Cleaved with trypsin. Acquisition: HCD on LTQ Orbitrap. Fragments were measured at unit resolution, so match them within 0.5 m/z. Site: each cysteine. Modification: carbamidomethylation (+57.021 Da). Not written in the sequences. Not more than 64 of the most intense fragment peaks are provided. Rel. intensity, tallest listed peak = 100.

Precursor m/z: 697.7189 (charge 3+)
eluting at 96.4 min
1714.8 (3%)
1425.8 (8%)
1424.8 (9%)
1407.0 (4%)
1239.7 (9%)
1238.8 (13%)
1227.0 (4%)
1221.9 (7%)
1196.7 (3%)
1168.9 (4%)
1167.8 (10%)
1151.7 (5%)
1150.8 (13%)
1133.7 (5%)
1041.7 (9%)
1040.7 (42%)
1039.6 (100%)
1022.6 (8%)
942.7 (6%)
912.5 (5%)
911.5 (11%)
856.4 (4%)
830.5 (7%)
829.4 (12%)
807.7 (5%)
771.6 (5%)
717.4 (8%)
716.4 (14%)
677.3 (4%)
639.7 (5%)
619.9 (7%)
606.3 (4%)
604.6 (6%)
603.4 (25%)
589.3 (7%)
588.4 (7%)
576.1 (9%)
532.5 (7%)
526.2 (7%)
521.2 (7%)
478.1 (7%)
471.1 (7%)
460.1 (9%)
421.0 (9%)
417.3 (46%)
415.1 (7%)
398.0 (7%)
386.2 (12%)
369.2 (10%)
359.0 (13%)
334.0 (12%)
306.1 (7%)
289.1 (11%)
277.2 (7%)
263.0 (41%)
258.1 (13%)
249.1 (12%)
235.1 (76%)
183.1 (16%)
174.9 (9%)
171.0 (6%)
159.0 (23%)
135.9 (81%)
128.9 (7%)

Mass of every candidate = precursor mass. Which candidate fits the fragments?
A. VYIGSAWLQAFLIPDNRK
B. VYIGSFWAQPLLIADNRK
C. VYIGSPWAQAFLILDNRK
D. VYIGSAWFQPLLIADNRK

It is B, VYIGSFWAQPLLIADNRK. b and y ion matches: 3 for A, 14 for B, 3 for C and 11 for D.

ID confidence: 99%
Assigned peaks: 135.9 (imm. Y), 159.0 (imm. W), 235.1 (a2), 263.0 (b2), 359.0 (y6^2), 417.3 (y3), 532.5 (y4), 603.4 (y5), 604.6 (y5+i), 619.9 (y11^2), 716.4 (y6), 717.4 (y6+i), 771.6 (b14-18^2), 829.4 (y7), 830.5 (y7+i), 942.7 (y8), 1022.6 (y9-17), 1039.6 (y9), 1040.7 (y9+i), 1167.8 (y10), 1168.9 (y10+i), 1238.8 (y11), 1239.7 (y11+i), 1424.8 (y12), 1425.8 (y12+i)